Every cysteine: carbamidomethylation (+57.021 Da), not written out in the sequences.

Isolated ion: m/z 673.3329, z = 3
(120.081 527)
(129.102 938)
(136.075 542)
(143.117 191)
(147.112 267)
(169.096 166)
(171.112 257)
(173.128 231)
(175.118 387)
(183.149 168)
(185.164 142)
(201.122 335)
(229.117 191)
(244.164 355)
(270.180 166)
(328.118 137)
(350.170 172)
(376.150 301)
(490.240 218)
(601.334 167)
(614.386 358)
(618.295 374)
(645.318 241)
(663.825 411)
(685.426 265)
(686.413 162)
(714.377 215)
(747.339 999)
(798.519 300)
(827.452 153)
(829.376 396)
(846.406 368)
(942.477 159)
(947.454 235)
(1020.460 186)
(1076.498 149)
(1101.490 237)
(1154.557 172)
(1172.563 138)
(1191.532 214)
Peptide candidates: none found
Measured neutral mass: 2016.977 Da

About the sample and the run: The peptides result from digestion with trypsin. Frag. method: HCD.